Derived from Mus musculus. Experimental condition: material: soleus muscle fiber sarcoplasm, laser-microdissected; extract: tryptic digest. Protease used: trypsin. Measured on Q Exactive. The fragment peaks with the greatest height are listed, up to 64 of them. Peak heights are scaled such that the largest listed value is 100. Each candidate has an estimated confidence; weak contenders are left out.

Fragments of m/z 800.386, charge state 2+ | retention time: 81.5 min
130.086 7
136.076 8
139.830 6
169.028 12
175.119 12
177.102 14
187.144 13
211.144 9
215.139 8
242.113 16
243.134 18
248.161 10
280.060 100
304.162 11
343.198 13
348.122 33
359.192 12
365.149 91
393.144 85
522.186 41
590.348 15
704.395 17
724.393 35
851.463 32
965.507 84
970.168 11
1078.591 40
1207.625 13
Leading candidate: C[+47.9847]QLEINFNTLQTK (90%)
Modified residues: trioxidation on C1
Theoretical neutral mass: 1598.7610 Da
Backbone bonds with an ion: 8 of 12
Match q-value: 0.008
Assigned peaks:
248.161  y2
590.348  y5
704.395  y6
851.463  y7
965.507  y8
1078.591  y9
1207.625  y10
280.060  b2
393.144  b3
522.186  b4
130.086  y1-17
359.192  y3-17
365.149  a3
187.144  internal TL-28
215.139  internal TL
243.134  internal LE
343.198  internal TLQ